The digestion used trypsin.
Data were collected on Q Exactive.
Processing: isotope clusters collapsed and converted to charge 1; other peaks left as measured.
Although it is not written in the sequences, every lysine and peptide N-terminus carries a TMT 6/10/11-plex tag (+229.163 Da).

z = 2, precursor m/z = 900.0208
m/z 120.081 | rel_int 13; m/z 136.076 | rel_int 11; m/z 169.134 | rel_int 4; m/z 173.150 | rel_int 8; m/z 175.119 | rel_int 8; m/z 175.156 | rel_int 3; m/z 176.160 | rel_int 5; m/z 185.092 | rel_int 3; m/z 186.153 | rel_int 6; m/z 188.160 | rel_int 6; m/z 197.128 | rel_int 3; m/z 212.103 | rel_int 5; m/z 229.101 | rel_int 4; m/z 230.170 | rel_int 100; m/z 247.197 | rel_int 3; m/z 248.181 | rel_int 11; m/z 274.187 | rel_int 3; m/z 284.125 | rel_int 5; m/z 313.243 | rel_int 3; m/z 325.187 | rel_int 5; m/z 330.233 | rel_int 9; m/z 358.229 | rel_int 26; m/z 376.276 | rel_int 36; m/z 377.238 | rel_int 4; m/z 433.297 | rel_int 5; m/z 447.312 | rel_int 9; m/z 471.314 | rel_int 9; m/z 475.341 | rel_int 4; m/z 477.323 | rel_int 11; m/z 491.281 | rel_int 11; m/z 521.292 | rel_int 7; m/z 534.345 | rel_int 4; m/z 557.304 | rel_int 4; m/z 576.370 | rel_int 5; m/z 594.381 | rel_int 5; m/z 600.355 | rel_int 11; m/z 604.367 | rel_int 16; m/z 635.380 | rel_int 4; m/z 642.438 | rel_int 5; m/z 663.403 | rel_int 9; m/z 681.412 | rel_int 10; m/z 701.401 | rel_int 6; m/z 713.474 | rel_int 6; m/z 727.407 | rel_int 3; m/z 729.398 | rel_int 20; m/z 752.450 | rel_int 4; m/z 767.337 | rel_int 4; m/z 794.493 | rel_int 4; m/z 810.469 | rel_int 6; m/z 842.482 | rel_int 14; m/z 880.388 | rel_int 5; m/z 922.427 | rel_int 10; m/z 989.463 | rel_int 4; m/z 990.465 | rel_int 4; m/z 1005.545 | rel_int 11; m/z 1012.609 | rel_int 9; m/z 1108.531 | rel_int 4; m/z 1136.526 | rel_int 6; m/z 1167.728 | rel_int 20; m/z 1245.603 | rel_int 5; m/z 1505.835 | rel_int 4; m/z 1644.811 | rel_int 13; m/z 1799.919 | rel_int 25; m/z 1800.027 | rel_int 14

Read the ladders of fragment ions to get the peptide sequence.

Precursor m/z 900.0208 at 2+ works out to 1798.027 Da neutral mass.

y series read C-terminus first; origin at water plus a proton (19.018):
y1 376.276: +357.258 = K(+229.16)
y2 447.312: +71.036 = A
y3 594.381: +147.069 = F
y4 681.412: +87.031 = S
y5 794.493: +113.081 = L/I
From the final y ion to the full peptide (MH+): 1004.54 = residues not identified by this step

The b-ion series, read from the N-terminus, with a start of 1.007 (one proton):
b1 358.229: +357.222 = Q with the terminal +229.16
b2 471.314: +113.085 = L/I
b3 600.355: +129.041 = E
b4 729.398: +129.043 = E
b5 842.482: +113.084 = L/I
b6 1005.545: +163.063 = Y

Peptide match QIEELYLSFAK; calc. mass 1798.028 Da. The steps do not tell L from I, so the letters chosen there are not shown by the ladders.

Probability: 0.99
Annotation: y1 = 376.276 | y2 = 447.312 | y3 = 594.381 | y4 = 681.412 | y5 = 794.493 | b1 = 358.229 | b2 = 471.314 | b3 = 600.355 | b4 = 729.398 | b5 = 842.482 | b6 = 1005.545 | y3-18 = 576.370 | y4-18 = 663.403 | a1 = 330.233 | a4 = 701.401 | imm. F = 120.081 | imm. Y = 136.076 | whole tag = 230.170